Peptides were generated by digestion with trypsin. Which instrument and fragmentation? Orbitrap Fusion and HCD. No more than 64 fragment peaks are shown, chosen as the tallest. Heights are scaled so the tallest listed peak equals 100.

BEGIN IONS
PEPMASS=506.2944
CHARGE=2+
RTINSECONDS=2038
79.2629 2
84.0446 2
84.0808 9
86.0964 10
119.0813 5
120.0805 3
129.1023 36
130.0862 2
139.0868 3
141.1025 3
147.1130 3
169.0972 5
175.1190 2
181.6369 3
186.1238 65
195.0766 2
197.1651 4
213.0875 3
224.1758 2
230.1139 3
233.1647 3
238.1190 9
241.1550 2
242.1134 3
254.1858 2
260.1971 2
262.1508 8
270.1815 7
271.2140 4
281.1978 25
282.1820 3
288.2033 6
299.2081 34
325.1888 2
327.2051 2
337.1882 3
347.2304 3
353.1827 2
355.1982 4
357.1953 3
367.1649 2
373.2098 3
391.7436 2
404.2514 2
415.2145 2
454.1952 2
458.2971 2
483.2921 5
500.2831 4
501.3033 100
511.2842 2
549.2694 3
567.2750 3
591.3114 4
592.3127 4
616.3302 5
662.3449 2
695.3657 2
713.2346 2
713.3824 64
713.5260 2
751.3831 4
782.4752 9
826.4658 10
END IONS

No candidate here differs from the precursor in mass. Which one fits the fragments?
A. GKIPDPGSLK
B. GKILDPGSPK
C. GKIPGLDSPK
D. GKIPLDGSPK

Pick A, GKIPDPGSLK.

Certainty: almost certain
Peak annotations:
y1+ +K	147.1130
y2+ +L	260.1971
y3+ +S	347.2304
y4+ +G	404.2514
y5+ +P	501.3033
y6+ +D	616.3302
y7+ +P	713.3824
y7++	357.1953
y8+ +I	826.4658
b2+ +GK	186.1238
b3+ +I	299.2081
b5+ +PD	511.2842
y1-H2O+	129.1023
y1-NH3+	130.0862
y5-H2O+	483.2921
y7-H2O+	695.3657
b2-NH3+	169.0972
b3-H2O+	281.1978
b3-NH3+	282.1820
b6-NH3+	591.3114
a3+	271.2140
internal PD	213.0875
internal PGS	242.1134
internal PGSL	355.1982
internal PDPGS	454.1952
internal PDPGSL	567.2750
imm. K-NH3	84.0808
imm. L/I	86.0964